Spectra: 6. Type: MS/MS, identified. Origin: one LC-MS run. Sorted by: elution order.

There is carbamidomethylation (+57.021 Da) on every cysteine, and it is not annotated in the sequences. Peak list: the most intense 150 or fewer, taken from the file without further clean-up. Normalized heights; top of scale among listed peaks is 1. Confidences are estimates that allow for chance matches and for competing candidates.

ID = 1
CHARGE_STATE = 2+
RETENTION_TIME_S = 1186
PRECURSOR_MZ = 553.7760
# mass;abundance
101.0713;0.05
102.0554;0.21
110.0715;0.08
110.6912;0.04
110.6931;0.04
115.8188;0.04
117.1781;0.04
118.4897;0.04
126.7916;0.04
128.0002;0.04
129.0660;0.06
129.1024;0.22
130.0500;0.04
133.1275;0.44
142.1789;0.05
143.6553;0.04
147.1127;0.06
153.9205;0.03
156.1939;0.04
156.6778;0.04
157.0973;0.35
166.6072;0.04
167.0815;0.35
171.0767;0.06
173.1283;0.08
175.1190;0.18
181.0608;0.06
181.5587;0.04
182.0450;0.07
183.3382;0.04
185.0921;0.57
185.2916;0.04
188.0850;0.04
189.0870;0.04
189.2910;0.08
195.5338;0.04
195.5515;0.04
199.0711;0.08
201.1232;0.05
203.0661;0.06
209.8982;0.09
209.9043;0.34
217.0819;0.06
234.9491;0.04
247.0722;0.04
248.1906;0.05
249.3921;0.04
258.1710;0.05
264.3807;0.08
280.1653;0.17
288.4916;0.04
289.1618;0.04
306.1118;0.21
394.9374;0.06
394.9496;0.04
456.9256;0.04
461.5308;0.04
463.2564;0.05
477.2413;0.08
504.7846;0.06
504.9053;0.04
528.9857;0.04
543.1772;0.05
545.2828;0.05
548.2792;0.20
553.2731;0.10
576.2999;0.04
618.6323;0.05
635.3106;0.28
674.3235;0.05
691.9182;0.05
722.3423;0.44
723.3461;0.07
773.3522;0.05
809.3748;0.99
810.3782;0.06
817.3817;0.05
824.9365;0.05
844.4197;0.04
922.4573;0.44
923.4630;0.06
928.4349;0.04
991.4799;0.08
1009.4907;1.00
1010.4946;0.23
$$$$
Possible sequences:
* PSLSSSATSNR | confident
Chemical formula: C43H75N15O19
Theoretical neutral mass: 1105.5364 Da
Precursor mass error: +1.0 ppm
Bond coverage: 9 of 10
Identified fragments: [(175.1190, "y1"), (289.1618, "y2"), (477.2413, "y4"), (548.2792, "y5"), (635.3106, "y6"), (722.3423, "y7"), (809.3748, "y8"), (922.4573, "y9"), (1009.4907, "y10"), (185.0921, "b2"), (991.4799, "y10-H2O"), (167.0815, "b2-H2O"), (280.1653, "b3-H2O"), (157.0973, "a2"), (171.0767, "TS-H2O internal"), (173.1283, "SL-CO internal"), (189.0870, "TS internal"), (201.1232, "SL internal"), (723.3461, "y7 isotope"), (810.3782, "y8 isotope"), (923.4630, "y9 isotope"), (1010.4946, "y10 isotope")]

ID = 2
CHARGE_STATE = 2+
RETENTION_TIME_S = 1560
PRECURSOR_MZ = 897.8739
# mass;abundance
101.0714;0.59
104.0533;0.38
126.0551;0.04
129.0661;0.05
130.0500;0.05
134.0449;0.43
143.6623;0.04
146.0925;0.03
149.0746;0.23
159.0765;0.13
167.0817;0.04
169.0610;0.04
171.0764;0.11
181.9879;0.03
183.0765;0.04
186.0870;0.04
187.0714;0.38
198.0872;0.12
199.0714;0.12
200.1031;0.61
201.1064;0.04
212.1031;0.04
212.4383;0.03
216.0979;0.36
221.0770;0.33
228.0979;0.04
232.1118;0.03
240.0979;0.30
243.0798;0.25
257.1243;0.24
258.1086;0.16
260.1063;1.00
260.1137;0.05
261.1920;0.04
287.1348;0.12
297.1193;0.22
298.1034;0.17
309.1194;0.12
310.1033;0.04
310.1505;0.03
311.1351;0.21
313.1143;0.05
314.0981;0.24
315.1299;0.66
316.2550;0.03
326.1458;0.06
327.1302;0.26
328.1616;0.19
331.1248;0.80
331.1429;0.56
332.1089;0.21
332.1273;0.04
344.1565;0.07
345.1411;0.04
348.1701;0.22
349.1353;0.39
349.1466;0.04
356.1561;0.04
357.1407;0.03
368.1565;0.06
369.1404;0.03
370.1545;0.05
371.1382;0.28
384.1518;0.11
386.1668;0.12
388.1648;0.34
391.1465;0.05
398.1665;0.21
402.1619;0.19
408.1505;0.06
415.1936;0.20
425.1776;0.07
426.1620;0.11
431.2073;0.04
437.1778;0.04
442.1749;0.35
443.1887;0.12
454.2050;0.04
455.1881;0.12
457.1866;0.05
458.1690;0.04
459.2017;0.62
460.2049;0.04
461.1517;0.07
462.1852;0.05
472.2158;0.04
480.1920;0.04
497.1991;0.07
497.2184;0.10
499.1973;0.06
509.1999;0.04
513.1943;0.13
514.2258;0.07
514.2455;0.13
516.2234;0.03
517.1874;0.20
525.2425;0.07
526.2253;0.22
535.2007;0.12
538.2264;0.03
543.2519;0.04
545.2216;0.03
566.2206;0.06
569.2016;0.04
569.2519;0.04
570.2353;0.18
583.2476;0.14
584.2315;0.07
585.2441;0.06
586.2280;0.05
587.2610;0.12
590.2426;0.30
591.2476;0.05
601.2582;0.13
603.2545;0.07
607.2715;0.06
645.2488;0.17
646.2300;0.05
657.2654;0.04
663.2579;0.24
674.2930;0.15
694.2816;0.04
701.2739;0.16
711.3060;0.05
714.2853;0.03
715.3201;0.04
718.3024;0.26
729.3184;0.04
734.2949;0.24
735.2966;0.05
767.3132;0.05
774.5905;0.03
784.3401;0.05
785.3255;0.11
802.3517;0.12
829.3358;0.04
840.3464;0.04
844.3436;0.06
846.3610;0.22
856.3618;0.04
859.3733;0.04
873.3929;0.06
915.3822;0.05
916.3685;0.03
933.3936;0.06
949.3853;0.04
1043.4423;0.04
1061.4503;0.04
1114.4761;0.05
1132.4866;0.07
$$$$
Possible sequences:
* MQAQMQQSQAQGEQSD | confident
Chemical formula: C68H111N23O30S2
Theoretical neutral mass: 1793.7309 Da
Precursor mass error: +1.3 ppm
Bond coverage: 13 of 15
Identified fragments: [(134.0449, "y1"), (221.0770, "y2"), (349.1353, "y3"), (535.2007, "y5"), (663.2579, "y6"), (734.2949, "y7"), (949.3853, "y9"), (260.1063, "b2"), (331.1429, "b3"), (459.2017, "b4"), (590.2426, "b5"), (718.3024, "b6"), (846.3610, "b7"), (933.3936, "b8"), (1061.4503, "b9"), (1132.4866, "b10"), (331.1248, "y3-H2O"), (332.1089, "y3-NH3"), (461.1517, "y4-NH3"), (517.1874, "y5-H2O"), (645.2488, "y6-H2O"), (646.2300, "y6-NH3"), (844.3436, "y8-H2O"), (243.0798, "b2-NH3"), (442.1749, "b4-NH3"), (701.2739, "b6-NH3"), (829.3358, "b7-NH3"), (915.3822, "b8-H2O"), (916.3685, "b8-NH3"), (1043.4423, "b9-H2O"), (1114.4761, "b10-H2O"), (232.1118, "a2"), (431.2073, "a4"), (159.0765, "GE-CO internal"), (169.0610, "GE-H2O internal"), (186.0870, "QG internal"), (187.0714, "GE internal"), (198.0872, "QS-H2O internal"), (200.1031, "QA internal"), (216.0979, "QS internal"), (240.0979, "EQ-H2O internal"), (257.1243, "QQ internal"), (258.1086, "EQ internal"), (287.1348, "SQA internal"), (297.1193, "QGE-H2O internal"), (315.1299, "QGE internal"), (326.1458, "QQS-H2O internal"), (327.1302, "EQS-H2O internal"), (328.1616, "QAQ internal"), (344.1565, "QQS internal"), (345.1411, "EQS internal"), (386.1668, "AQGE internal"), (388.1648, "QMQ internal"), (402.1619, "GEQS internal"), (415.1936, "QSQA internal"), (443.1887, "QGEQ internal"), (472.2158, "QQSQ internal"), (516.2234, "QMQQ internal"), (101.0714, "immonium Q"), (104.0533, "immonium M"), (201.1064, "QA internal isotope"), (332.1273, "y3-H2O isotope"), (460.2049, "b4 isotope"), (591.2476, "b5 isotope"), (735.2966, "y7 isotope")]

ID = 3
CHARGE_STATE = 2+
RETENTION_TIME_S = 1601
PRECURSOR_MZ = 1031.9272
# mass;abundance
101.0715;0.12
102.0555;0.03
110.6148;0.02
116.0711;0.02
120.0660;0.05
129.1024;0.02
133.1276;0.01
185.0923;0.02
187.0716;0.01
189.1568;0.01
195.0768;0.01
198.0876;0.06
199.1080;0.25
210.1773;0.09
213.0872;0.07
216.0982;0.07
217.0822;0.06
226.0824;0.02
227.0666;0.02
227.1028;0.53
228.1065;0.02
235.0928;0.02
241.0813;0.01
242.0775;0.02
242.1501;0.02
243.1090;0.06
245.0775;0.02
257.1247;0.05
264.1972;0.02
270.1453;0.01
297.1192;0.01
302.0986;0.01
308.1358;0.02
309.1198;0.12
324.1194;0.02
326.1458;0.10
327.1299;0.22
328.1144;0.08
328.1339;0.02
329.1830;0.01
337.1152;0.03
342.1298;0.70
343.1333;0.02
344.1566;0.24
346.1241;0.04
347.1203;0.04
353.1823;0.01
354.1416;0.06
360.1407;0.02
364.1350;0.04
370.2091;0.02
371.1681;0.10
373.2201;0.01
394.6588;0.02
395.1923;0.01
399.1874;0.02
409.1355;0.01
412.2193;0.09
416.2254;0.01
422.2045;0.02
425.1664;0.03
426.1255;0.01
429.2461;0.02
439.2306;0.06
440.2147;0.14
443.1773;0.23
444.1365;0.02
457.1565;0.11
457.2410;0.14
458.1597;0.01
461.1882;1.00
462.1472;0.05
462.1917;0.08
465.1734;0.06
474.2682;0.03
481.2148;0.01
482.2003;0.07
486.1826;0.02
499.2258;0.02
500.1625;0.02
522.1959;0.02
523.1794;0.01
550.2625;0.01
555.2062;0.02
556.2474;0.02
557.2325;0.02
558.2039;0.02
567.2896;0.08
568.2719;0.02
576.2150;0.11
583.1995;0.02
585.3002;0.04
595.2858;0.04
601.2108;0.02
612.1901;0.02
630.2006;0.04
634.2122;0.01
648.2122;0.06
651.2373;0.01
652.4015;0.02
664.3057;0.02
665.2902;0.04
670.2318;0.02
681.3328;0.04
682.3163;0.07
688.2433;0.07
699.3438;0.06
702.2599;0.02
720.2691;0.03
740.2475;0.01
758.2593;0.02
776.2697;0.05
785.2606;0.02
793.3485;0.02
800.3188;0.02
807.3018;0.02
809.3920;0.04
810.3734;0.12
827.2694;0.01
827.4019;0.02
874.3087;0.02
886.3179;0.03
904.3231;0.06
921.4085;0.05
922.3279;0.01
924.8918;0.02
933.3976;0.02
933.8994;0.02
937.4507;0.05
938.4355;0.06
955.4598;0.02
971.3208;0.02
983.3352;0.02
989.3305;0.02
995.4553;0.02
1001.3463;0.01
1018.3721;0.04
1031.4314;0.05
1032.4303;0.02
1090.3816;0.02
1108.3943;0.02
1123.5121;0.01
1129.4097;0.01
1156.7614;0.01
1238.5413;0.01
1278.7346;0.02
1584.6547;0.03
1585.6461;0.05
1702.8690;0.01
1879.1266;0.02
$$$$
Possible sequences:
* QSQIQNQQGEDSGSDPEDT | confident
Chemical formula: C79H123N25O40
Theoretical neutral mass: 2061.8359 Da
Precursor mass error: +1.9 ppm
Bond coverage: 15 of 18
Identified fragments: [(120.0660, "y1"), (235.0928, "y2"), (364.1350, "y3"), (461.1882, "y4"), (576.2150, "y5"), (720.2691, "y7"), (807.3018, "y8"), (922.3279, "y9"), (1108.3943, "y11"), (216.0982, "b2"), (344.1566, "b3"), (457.2410, "b4"), (585.3002, "b5"), (699.3438, "b6"), (827.4019, "b7"), (955.4598, "b8"), (102.0555, "y1-H2O"), (217.0822, "y2-H2O"), (346.1241, "y3-H2O"), (443.1773, "y4-H2O"), (558.2039, "y5-H2O"), (702.2599, "y7-H2O"), (904.3231, "y9-H2O"), (1090.3816, "y11-H2O"), (198.0876, "b2-H2O"), (326.1458, "b3-H2O"), (327.1299, "b3-NH3"), (439.2306, "b4-H2O"), (440.2147, "b4-NH3"), (567.2896, "b5-H2O"), (568.2719, "b5-NH3"), (681.3328, "b6-H2O"), (682.3163, "b6-NH3"), (809.3920, "b7-H2O"), (810.3734, "b7-NH3"), (937.4507, "b8-H2O"), (938.4355, "b8-NH3"), (995.4553, "b9-NH3"), (1123.5121, "b10-H2O"), (1238.5413, "b11-H2O"), (1584.6547, "b15-H2O"), (1585.6461, "b15-NH3"), (101.0715, "a1"), (429.2461, "a4"), (185.0923, "DP-CO internal"), (187.0716, "GE internal"), (199.1080, "PE-CO internal"), (213.0872, "DP internal"), (227.0666, "ED-H2O internal"), (227.1028, "PE internal"), (242.1501, "QI internal"), (243.1090, "QN internal"), (245.0775, "ED internal"), (257.1247, "QQ internal"), (302.0986, "GED internal"), (324.1194, "DPE-H2O internal"), (329.1830, "SQI internal"), (342.1298, "DPE internal"), (347.1203, "DSGS internal"), (370.2091, "QIQ internal"), (371.1681, "QNQ internal"), (457.1565, "DPED internal"), (499.2258, "QNQQ internal"), (228.1065, "PE internal isotope"), (328.1339, "b3-NH3 isotope"), (343.1333, "DPE internal isotope"), (458.1597, "DPED internal isotope"), (462.1917, "y4 isotope")]

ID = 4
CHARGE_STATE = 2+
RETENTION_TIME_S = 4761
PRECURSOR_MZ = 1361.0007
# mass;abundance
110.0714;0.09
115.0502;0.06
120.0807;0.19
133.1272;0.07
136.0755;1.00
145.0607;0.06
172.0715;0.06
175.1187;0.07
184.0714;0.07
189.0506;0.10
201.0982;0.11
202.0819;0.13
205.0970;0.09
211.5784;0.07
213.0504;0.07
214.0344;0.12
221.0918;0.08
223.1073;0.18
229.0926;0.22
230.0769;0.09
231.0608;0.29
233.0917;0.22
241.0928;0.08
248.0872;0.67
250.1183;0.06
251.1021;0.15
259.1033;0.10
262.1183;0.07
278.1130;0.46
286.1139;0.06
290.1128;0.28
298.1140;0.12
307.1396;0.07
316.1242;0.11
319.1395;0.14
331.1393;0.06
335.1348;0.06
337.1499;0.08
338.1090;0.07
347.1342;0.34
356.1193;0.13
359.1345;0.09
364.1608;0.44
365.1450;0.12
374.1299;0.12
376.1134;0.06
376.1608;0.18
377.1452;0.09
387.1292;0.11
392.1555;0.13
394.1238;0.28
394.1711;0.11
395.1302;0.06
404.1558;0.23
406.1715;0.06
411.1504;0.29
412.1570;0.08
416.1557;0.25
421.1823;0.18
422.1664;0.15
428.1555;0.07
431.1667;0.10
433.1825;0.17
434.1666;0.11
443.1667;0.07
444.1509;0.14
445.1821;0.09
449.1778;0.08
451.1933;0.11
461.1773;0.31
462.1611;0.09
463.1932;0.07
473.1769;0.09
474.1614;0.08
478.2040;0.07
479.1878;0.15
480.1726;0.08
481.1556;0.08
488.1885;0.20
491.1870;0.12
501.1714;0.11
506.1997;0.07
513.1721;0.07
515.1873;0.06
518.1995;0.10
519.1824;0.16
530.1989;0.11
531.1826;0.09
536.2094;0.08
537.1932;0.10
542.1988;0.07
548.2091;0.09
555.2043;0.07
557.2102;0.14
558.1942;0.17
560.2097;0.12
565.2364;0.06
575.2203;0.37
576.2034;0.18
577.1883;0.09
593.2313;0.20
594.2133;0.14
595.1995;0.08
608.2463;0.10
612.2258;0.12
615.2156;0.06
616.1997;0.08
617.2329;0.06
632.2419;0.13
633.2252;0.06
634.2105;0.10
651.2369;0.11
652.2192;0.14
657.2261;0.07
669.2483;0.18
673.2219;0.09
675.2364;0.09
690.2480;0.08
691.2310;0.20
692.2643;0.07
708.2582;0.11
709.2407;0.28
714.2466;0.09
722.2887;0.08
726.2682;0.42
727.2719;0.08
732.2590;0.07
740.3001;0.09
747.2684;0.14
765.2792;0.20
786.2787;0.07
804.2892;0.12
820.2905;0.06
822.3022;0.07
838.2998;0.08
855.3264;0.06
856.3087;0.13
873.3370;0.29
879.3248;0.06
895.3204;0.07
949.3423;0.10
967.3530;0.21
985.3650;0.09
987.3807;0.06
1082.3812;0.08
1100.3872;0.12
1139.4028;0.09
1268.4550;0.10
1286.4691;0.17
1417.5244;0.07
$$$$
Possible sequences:
* GGGGYGGSGDGYN[+0.9840]GFGNDGSNFGGGGSYND | fairly confident
Chemical formula: C112H145N33O48
Theoretical neutral mass: 2719.9920 Da
Precursor mass error: -1.9 ppm
Bond coverage: 20 of 29
Identified fragments: [(248.0872, "y2"), (411.1504, "y3"), (555.2043, "y5"), (612.2258, "y6"), (669.2483, "y7"), (726.2682, "y8"), (873.3370, "y9"), (987.3807, "y10"), (1417.5244, "y15"), (115.0502, "b2"), (172.0715, "b3"), (229.0926, "b4"), (392.1555, "b5"), (449.1778, "b6"), (506.1997, "b7"), (593.2313, "b8"), (765.2792, "b10"), (822.3022, "b11"), (985.3650, "b12"), (1100.3872, "b13"), (230.0769, "y2-H2O"), (231.0608, "y2-NH3"), (394.1238, "y3-NH3"), (480.1726, "y4-H2O"), (481.1556, "y4-NH3"), (537.1932, "y5-H2O"), (594.2133, "y6-H2O"), (595.1995, "y6-NH3"), (651.2369, "y7-H2O"), (652.2192, "y7-NH3"), (708.2582, "y8-H2O"), (709.2407, "y8-NH3"), (855.3264, "y9-H2O"), (856.3087, "y9-NH3"), (431.1667, "b6-H2O"), (488.1885, "b7-H2O"), (575.2203, "b8-H2O"), (632.2419, "b9-H2O"), (747.2684, "b10-H2O"), (804.2892, "b11-H2O"), (967.3530, "b12-H2O"), (1082.3812, "b13-H2O"), (1139.4028, "b14-H2O"), (1286.4691, "b15-H2O"), (201.0982, "a4"), (364.1608, "a5"), (421.1823, "a6"), (478.2040, "a7"), (565.2364, "a8"), (145.0607, "GS internal"), (184.0714, "SN-H2O internal"), (202.0819, "SN internal"), (205.0970, "GF internal"), (221.0918, "GY internal"), (223.1073, "SY-CO internal"), (233.0917, "SY-H2O internal"), (241.0928, "GSN-H2O internal"), (250.1183, "YN-CO internal"), (251.1021, "SY internal"), (259.1033, "GSN internal"), (262.1183, "NF internal"), (278.1130, "YN internal"), (319.1395, "FGN internal"), (335.1348, "GGGY internal"), (347.1342, "SYN-H2O internal"), (365.1450, "SYN internal"), (374.1299, "NDGS internal"), (376.1608, "GFGN internal"), (377.1452, "N[+0.9840]GFG internal"), (406.1715, "GSNF internal"), (422.1664, "GSYN internal"), (434.1666, "FGND internal"), (120.0807, "immonium F"), (136.0755, "immonium Y"), (395.1302, "y3-NH3 isotope"), (412.1570, "y3 isotope"), (727.2719, "y8 isotope")]

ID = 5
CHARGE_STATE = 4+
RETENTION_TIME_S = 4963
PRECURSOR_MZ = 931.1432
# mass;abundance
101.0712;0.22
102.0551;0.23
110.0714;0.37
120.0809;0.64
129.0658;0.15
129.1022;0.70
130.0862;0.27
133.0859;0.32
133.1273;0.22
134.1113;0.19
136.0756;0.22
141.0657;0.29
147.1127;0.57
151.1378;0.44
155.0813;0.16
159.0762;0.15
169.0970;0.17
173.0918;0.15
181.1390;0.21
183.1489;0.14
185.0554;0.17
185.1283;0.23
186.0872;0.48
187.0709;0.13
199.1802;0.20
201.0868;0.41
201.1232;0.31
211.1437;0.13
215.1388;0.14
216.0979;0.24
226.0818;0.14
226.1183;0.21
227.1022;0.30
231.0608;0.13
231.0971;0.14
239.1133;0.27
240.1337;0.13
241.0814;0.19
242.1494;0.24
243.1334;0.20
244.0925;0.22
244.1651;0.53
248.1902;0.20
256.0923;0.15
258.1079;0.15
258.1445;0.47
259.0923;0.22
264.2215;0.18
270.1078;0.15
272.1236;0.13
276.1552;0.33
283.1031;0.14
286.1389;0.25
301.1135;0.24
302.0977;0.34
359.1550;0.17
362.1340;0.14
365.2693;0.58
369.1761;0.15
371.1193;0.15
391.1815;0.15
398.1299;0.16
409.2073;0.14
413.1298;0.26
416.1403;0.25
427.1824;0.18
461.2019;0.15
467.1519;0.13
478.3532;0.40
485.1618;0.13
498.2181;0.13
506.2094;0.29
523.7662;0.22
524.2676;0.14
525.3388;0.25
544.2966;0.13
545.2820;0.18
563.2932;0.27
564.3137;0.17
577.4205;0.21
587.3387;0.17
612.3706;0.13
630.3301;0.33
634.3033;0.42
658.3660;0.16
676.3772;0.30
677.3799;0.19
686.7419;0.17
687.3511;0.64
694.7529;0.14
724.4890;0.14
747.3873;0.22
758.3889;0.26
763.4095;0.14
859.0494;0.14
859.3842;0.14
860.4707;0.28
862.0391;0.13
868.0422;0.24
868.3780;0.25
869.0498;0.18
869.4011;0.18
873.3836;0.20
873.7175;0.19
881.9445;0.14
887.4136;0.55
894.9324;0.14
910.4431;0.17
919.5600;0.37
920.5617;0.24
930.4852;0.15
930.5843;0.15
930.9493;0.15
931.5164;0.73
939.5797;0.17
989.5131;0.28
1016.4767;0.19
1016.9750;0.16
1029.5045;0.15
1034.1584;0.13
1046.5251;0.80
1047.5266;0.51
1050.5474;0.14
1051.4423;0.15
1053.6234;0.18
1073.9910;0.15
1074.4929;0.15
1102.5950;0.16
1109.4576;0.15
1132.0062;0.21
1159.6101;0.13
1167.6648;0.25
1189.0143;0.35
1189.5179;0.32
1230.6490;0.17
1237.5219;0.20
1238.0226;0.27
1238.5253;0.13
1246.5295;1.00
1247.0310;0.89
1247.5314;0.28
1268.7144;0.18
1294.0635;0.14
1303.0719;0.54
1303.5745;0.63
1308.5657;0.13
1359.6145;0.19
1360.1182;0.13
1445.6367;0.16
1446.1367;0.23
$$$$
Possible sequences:
* GGADDSAEEGDLLDDDDNEDRGDDQLELIKDDEK | confident
Chemical formula: C147H229N41O72
Theoretical neutral mass: 3720.5518 Da
Precursor mass error: -2.2 ppm
Bond coverage: 21 of 33
Identified fragments: [(147.1127, "y1"), (276.1552, "y2"), (391.1815, "y3"), (506.2094, "y4"), (634.3033, "y5"), (747.3873, "y6"), (860.4707, "y7"), (989.5131, "y8"), (1102.5950, "y9"), (1230.6490, "y10"), (894.9324, "y15++"), (1016.4767, "y17++"), (1073.9910, "y18++"), (1189.0143, "y20++"), (1246.5295, "y21++"), (1303.0719, "y22++"), (1359.6145, "y23++"), (1445.6367, "y25++"), (186.0872, "b3"), (301.1135, "b4"), (416.1403, "b5"), (129.1022, "y1-H2O"), (130.0862, "y1-NH3"), (258.1445, "y2-H2O"), (1237.5219, "y21-H2O++"), (1294.0635, "y22-H2O++"), (283.1031, "b4-H2O"), (398.1299, "b5-H2O"), (485.1618, "b6-H2O"), (244.0925, "GAD internal"), (286.1389, "GDL internal"), (302.0977, "ADD internal"), (359.1550, "KDD internal"), (101.0712, "immonium Q"), (102.0551, "immonium E"), (1016.9750, "y17++ isotope"), (1074.4929, "y18++ isotope"), (1189.5179, "y20++ isotope"), (1238.0226, "y21-H2O++ isotope"), (1238.5253, "y21-H2O++ 2nd isotope"), (1247.0310, "y21++ isotope"), (1247.5314, "y21++ 2nd isotope"), (1303.5745, "y22++ isotope"), (1360.1182, "y23++ isotope"), (1446.1367, "y25++ isotope")]

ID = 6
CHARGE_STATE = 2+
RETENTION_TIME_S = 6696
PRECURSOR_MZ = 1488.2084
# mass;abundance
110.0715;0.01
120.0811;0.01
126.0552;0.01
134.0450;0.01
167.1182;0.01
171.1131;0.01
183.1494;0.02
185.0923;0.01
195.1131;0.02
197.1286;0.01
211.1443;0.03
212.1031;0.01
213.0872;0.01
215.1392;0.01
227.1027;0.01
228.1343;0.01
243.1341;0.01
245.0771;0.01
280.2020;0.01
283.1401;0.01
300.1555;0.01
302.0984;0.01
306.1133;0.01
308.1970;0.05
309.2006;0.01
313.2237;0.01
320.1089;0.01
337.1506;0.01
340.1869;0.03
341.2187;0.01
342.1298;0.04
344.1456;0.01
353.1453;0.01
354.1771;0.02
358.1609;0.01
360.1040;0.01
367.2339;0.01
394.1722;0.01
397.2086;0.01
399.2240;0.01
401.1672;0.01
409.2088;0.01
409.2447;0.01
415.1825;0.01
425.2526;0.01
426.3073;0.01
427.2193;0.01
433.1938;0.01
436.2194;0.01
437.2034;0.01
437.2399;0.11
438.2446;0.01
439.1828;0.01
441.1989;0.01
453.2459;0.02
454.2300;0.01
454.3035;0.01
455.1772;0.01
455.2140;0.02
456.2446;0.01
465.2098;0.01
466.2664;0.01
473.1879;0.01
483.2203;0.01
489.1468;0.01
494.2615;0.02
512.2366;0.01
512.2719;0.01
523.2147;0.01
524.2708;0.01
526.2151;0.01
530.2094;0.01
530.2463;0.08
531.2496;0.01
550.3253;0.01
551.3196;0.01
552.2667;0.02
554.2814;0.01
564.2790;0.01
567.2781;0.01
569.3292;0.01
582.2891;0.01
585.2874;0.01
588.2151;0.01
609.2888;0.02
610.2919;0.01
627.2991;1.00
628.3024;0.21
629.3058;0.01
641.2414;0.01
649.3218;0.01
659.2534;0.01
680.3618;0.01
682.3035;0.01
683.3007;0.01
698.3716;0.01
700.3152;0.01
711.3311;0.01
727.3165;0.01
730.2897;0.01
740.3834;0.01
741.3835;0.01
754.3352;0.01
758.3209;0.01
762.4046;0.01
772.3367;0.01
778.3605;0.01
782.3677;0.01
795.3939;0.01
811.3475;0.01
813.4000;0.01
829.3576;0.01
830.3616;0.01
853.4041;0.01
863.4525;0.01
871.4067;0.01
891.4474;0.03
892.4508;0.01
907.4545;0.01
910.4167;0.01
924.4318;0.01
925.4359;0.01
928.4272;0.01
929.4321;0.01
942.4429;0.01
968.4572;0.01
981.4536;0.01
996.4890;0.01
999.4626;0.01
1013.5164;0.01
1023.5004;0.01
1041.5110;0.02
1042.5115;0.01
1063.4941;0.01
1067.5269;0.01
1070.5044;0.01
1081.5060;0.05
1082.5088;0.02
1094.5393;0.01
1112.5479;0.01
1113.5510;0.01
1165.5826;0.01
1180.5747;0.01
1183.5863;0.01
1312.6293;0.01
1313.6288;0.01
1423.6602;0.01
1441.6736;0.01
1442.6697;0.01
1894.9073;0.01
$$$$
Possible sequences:
* LGLGIDEDEVAAEEPNAAVPDEIPPLEGD selected as M+1 | fairly confident
Chemical formula: C128H200N30O51
Theoretical neutral mass: 2973.3979 Da
Bond coverage: 20 of 28
Identified fragments: [(134.0450, "y1"), (320.1089, "y3"), (433.1938, "y4"), (530.2463, "y5"), (627.2991, "y6"), (740.3834, "y7"), (1081.5060, "y10"), (1180.5747, "y11"), (171.1131, "b2"), (341.2187, "b4"), (454.3035, "b5"), (569.3292, "b6"), (698.3716, "b7"), (813.4000, "b8"), (942.4429, "b9"), (1041.5110, "b10"), (1112.5479, "b11"), (1183.5863, "b12"), (1312.6293, "b13"), (1441.6736, "b14"), (302.0984, "y3-H2O"), (415.1825, "y4-H2O"), (512.2366, "y5-H2O"), (609.2888, "y6-H2O"), (1063.4941, "y10-H2O"), (551.3196, "b6-H2O"), (680.3618, "b7-H2O"), (795.3939, "b8-H2O"), (924.4318, "b9-H2O"), (1023.5004, "b10-H2O"), (1094.5393, "b11-H2O"), (1165.5826, "b12-H2O"), (1423.6602, "b14-H2O"), (313.2237, "a4"), (426.3073, "a5"), (1013.5164, "a10"), (167.1182, "PP-CO internal"), (183.1494, "IP-CO internal"), (185.0923, "PD-CO internal"), (195.1131, "PP internal"), (197.1286, "VP internal"), (211.1443, "IP internal"), (212.1031, "PN internal"), (213.0872, "PD internal"), (215.1392, "EI-CO internal"), (227.1027, "EP internal"), (228.1343, "GLG internal"), (243.1341, "EI internal"), (245.0771, "DE internal"), (283.1401, "PNA internal"), (300.1555, "EVA internal"), (308.1970, "IPP internal"), (340.1869, "EIP internal"), (342.1298, "PDE internal"), (344.1456, "DEV internal"), (354.1771, "PNAA internal"), (358.1609, "IDE internal"), (360.1040, "DED internal"), (397.2086, "PLEG internal"), (399.2240, "LGID internal"), (401.1672, "AAEE internal"), (437.2399, "EIPP internal"), (441.1989, "VPDE internal"), (453.2459, "PNAAV internal"), (455.2140, "PDEI internal"), (473.1879, "IDED internal"), (489.1468, "DEDE internal"), (494.2615, "PPLEG internal"), (552.2667, "PDEIP internal"), (649.3218, "PDEIPP internal"), (309.2006, "IPP internal isotope"), (438.2446, "EIPP internal isotope"), (531.2496, "y5 isotope"), (610.2919, "y6-H2O isotope"), (628.3024, "y6 isotope"), (629.3058, "y6 2nd isotope"), (741.3835, "y7 isotope"), (925.4359, "b9-H2O isotope"), (1042.5115, "b10 isotope"), (1082.5088, "y10 isotope"), (1113.5510, "b11 isotope"), (1313.6288, "b13 isotope"), (1442.6697, "b14 isotope")]

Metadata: The biological material was derived from Homo sapiens. Fragmented by HCD.